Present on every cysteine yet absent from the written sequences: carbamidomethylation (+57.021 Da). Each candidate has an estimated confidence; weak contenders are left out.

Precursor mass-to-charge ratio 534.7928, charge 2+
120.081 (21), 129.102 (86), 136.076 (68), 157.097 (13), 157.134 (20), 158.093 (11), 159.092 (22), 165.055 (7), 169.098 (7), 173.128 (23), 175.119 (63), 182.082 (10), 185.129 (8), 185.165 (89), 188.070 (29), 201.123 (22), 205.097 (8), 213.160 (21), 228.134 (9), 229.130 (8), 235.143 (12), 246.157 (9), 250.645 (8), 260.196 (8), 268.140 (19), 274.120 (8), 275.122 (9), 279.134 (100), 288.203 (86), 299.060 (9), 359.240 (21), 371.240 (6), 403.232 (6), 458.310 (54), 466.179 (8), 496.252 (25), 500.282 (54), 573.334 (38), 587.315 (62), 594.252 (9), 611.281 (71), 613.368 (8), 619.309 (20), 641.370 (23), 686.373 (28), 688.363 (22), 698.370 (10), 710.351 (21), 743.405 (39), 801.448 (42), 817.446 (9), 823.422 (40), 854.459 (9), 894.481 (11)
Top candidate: [Gln->pyro-Glu]-QRLDDVLAR
Conf.: near certain
Runners-up: n/a
Mods: cyclisation to pyroglutamate on the N-terminus | Formula: C45H77N15O15 | Precursor mass error: -1.2 ppm | Explained intensity: 29% | Bond coverage: 7 of 8
Matched peaks:
mz,ion
158.093,y1-NH3
175.119,y1
229.130,y2-NH3
246.157,y2
268.140,b2
359.240,y3
458.310,y4
496.252,b4
573.334,y5
594.252,b5-NH3
611.281,b5
688.363,y6
710.351,b6
801.448,y7
Looks chimeric with: SKEILDATGVSPDLR [z=3] - y2 288.203, y3 403.232, y4 500.282, y5 587.315, b6 686.373, y7 743.405

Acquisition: Digest: trypsin. Fragmentation by HCD; spectra measured on Q Exactive.